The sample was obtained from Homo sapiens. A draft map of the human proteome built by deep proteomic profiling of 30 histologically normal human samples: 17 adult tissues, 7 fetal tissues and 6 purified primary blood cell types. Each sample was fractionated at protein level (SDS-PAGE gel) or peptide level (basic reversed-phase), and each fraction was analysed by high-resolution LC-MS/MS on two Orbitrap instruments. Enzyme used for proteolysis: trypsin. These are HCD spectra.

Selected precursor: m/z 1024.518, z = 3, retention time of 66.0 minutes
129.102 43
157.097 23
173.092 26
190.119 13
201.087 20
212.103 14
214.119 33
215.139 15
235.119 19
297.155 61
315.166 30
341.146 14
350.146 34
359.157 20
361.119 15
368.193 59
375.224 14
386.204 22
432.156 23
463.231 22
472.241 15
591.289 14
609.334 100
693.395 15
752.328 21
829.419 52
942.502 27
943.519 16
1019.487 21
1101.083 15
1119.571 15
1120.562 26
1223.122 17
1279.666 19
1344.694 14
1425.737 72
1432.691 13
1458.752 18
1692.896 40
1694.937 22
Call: [Carbamyl]-LGTAEIEDAIADHPAVPESAVIGYPHDIK - 0.90
Mods: carbamylation on the N-terminus
Explained intensity: 67%
Backbone bonds with an ion: 10 of 28
Protein match: Acetyl-coenzyme A synthetase 2-like, mitochondrial (ACSS1, Q9NUB1)
Organism: Homo sapiens
Assignments: y3+ +DIK at 375.224 | y5+ +PH at 609.334 | y7+ +GY at 829.419 | y8+ +I at 942.502 | y13+ at 1425.737 | y16+ +PAV at 1692.896 | b1+ +[Carbamyl]-L at 157.097 | b2+ +G at 214.119 | b3+ +T at 315.166 | b4+ +A at 386.204 | b3-H2O+ at 297.155 | b4-H2O+ at 368.193 | a1+ at 129.102 | internal-TA at 173.092 | internal-AE at 201.087 | internal-HP at 235.119 | internal-DHP at 350.146 | internal-GTAE at 359.157 | internal-PHDI at 463.231